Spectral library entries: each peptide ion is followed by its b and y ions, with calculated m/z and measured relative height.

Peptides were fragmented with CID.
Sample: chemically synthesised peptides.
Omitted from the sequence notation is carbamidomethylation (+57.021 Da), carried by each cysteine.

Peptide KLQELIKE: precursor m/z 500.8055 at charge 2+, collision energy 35
148.060	4	y_1
242.186	10	b_2
276.155	32	y_2
370.245	4	b_3
380.216	4	y_6^2
389.239	7	y_3
427.279	1	b_7^2
436.758	17	y_7^2
612.372	16	b_5
631.366	11	y_5
725.456	100	b_6
759.425	18	y_6
853.551	21	b_7
872.509	26	y_7

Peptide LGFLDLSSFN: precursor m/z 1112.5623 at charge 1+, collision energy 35
454.193	2	y_4
546.292	15	b_5
567.277	13	y_5
659.376	41	b_6
682.304	12	y_6
746.408	28	b_7
795.388	7	y_7
833.440	31	b_8
942.457	7	y_8
980.509	100	b_9
999.478	3	y_9

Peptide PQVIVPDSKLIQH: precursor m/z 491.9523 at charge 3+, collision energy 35
156.077	15	y_1
199.113	2	y_3^2
226.119	18	b_2
255.655	1	y_4^2
284.135	3	y_2
319.703	3	y_5^2
325.187	14	b_3
363.219	100	y_6^2
397.219	5	y_3
438.271	11	b_4
469.259	52	y_8^2
482.777	14	b_9^2
510.303	18	y_4
518.793	17	y_9^2
537.340	28	b_5
539.319	5	b_10^2
575.335	13	y_10^2
595.861	3	b_11^2
624.869	65	y_11^2
634.392	1	b_6
638.398	11	y_5
659.890	9	b_12^2
688.898	10	y_12^2
725.430	4	y_6
749.419	22	b_7
836.451	2	b_8
840.457	2	y_7
937.510	13	y_8
1036.579	1	y_9

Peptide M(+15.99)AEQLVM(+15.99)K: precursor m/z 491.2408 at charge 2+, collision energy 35
147.113	12	y_1
219.080	54	b_2
294.148	69	y_2
348.122	46	b_3
382.205	4	y_6^2
393.217	65	y_3
476.181	19	b_4
506.301	38	y_4
589.265	31	b_5
634.359	73	y_5
688.333	31	b_6
763.402	100	y_6
834.439	19	y_7
835.369	42	b_7